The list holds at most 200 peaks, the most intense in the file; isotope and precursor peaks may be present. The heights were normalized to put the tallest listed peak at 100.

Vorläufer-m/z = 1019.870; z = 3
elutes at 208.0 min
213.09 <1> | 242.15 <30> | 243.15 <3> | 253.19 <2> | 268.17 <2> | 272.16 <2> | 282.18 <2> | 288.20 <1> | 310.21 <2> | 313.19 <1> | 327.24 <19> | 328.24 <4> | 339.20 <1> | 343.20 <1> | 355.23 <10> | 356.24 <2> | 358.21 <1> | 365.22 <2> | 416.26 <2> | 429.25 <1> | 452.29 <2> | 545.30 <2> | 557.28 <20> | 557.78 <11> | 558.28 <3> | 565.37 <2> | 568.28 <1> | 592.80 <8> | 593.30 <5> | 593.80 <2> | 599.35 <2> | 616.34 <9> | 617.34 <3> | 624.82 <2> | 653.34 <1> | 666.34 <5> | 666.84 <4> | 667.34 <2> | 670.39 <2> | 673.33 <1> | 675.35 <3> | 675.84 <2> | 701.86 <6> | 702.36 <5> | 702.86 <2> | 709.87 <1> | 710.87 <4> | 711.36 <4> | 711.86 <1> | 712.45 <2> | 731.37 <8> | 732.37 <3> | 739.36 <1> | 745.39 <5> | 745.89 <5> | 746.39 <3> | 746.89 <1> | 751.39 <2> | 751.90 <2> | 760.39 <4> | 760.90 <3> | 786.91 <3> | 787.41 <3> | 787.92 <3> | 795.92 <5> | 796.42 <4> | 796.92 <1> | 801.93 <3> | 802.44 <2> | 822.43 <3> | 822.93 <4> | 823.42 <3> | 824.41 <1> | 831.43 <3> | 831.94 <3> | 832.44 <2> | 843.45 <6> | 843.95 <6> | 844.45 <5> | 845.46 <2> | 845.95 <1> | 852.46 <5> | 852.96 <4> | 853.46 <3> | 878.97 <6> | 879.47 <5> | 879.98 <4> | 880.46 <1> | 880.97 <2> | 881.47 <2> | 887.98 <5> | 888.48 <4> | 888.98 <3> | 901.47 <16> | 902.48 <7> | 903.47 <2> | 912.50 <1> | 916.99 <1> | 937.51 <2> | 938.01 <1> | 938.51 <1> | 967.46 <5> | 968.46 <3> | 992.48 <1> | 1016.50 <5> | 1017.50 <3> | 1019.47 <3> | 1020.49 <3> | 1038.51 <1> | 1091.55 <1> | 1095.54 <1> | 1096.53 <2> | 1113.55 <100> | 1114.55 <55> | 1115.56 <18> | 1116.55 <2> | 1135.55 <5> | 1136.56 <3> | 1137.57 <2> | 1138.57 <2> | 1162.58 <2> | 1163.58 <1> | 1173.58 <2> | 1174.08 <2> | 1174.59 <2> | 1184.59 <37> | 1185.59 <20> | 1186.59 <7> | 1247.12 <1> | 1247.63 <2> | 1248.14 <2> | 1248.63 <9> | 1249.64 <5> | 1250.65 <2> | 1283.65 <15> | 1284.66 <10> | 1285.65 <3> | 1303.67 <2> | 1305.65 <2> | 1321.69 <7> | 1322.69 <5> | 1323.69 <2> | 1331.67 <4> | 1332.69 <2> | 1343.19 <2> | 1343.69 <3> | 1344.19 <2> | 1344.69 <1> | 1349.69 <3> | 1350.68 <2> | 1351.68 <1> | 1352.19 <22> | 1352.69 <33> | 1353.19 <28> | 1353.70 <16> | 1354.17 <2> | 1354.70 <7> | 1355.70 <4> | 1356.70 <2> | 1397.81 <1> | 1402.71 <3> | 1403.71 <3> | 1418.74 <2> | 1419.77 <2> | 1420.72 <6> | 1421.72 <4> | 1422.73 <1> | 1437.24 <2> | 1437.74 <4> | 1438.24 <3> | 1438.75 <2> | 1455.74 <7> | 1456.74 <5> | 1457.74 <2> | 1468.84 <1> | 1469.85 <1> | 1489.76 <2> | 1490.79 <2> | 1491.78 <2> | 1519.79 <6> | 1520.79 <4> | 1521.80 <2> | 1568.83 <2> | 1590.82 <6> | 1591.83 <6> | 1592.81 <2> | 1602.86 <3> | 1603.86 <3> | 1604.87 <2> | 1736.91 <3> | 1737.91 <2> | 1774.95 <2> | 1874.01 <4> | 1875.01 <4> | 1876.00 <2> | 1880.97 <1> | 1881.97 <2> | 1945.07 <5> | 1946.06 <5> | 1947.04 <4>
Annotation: int PD 213.09; b3 242.15; b3 iso1 243.15; int GLP 268.17; int TAV 272.16; int PAI 282.18; y2 288.20; a4 327.24; a4 iso1 328.24; int AVAP 339.20; int TAVA 343.20; b4 355.23; b4 iso1 356.24; int PLF 358.21; y3 416.26; int PLFA 429.25; b5 452.29; y4 545.30; y10²⁺ 557.28; y10²⁺ iso1 557.78; y10²⁺ iso2 558.28; b6 565.37; y11²⁺ 592.80; y11²⁺ iso1 593.30; y11²⁺ iso2 593.80; y5 616.34; y5 iso1 617.34; b15²⁺ 709.87; y6 731.37; y6 iso1 732.37; b16²⁺ 745.39; b16²⁺ iso1 745.89; b16²⁺ iso2 746.39; b16²⁺ iso3 746.89; b17²⁺ 801.93; b17²⁺ iso1 802.44; b18-H2O²⁺ 843.45; b18-H2O²⁺ iso1 843.95; b18-H2O²⁺ iso2 844.45; b18²⁺ 852.46; b18²⁺ iso1 852.96; b18²⁺ iso2 853.46; b19-H2O²⁺ 878.97; b19-H2O²⁺ iso1 879.47; b19-H2O²⁺ iso2 879.98; b19²⁺ 887.98; b19²⁺ iso1 888.48; b19²⁺ iso2 888.98; y8 901.47; y8 iso1 902.48; b20²⁺ 937.51; b20²⁺ iso1 938.01; b20²⁺ iso2 938.51; y9 1016.50; y9 iso1 1017.50; y10-H2O 1095.54; y10-NH3 1096.53; y10 1113.55; y10 iso1 1114.55; y10 iso2 1115.56; y10 iso3 1116.55; y24²⁺ 1173.58; y24²⁺ iso1 1174.08; y11 1184.59; y11 iso1 1185.59; y11 iso2 1186.59; y25²⁺ 1247.12; y25²⁺ iso1 1247.63; y12 1283.65; y12 iso1 1284.66; y12 iso2 1285.65; b14 1321.69; b14 iso1 1322.69; b14 iso2 1323.69; y27-H2O²⁺ 1343.19; y27-H2O²⁺ iso1 1343.69; y27-H2O²⁺ iso2 1344.19; y27-H2O²⁺ iso3 1344.69; y27²⁺ 1352.19; y27²⁺ iso1 1352.69; y27²⁺ iso2 1353.19; y27²⁺ iso3 1353.70; b15 1418.74; y29²⁺ 1437.24; y14-H2O 1437.74; y14-H2O iso1 1438.75; y14 1455.74; y14 iso1 1456.74; y14 iso2 1457.74; b16 1489.76; y15 1568.83; b17 1602.86; b17 iso1 1603.86; b17 iso2 1604.87; y17 1736.91; y17 iso1 1737.91; b19 1774.95; b20 1874.01; b20 iso1 1875.01; b20 iso2 1876.00; y19 1880.97; y19 iso1 1881.97
Leading candidate: AIGLPLFAAEGHGSPAITAVAPDGIDAEQLR (confidence 99%)
Modified residues: none
Formula: C136H217N37O43
Calculated mass: 3056.5931 Da
Share of listed intensity explained: 73%
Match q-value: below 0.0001
Order taken from the database: A1-I2, A8-H12, G13-S14, G24-I25, L30-R31

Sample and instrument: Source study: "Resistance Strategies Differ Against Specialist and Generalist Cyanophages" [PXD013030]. Experimental condition: organism: Synechococcus; treatment: cyanophage infection. The peptides come from proteins digested with trypsin. Peptides were fragmented with HCD and the spectra were recorded on Q Exactive.